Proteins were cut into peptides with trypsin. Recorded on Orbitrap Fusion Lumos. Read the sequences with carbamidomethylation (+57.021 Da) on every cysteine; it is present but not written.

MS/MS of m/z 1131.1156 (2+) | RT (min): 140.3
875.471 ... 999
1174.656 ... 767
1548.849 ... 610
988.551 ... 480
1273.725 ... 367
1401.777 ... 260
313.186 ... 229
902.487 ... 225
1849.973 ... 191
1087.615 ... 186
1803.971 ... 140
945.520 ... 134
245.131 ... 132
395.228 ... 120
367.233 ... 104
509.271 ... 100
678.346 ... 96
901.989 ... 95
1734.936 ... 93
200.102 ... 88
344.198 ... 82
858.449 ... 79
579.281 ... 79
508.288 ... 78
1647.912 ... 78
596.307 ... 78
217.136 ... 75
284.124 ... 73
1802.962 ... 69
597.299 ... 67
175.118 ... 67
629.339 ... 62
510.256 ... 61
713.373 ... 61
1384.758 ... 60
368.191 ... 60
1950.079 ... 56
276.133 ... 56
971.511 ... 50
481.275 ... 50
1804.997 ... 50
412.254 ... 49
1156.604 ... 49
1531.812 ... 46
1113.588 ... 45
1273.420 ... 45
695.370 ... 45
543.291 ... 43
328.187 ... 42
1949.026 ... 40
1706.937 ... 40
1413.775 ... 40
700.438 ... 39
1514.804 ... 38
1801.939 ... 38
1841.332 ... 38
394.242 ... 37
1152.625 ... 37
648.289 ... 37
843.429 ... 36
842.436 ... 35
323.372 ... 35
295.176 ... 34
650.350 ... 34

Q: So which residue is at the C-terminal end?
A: R = arginine.

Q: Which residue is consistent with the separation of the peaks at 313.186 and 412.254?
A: The step is 99.068; valine (V) has residue mass 99.068 and matches it.

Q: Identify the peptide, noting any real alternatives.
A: {"QALVDSVFQVSVLPGNVGYLR": "near certain"}

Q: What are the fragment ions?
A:
175.118: y(1)
508.288: y(4)
875.471: y(8)
988.551: y(9)
1087.615: y(10)
1174.656: y(11)
1273.725: y(12)
1401.777: y(13)
1548.849: y(14)
1647.912: y(15)
1734.936: y(16)
1849.973: y(17)
1949.026: y(18)
200.102: b(2)
313.186: b(3)
412.254: b(4)
713.373: b(7)
858.449: y(8)-NH3
1384.758: y(13)-NH3
1531.812: y(14)-NH3
295.176: b(3)-H2O
394.242: b(4)-H2O
395.228: b(4)-NH3
509.271: b(5)-H2O
510.256: b(5)-NH3
596.307: b(6)-H2O
695.370: b(7)-H2O
842.436: b(8)-H2O
843.429: b(8)-NH3
1156.604: b(11)-H2O
276.133: internal-FQ
328.187: internal-LVD
367.233: internal-VLPG
368.191: internal-PGNV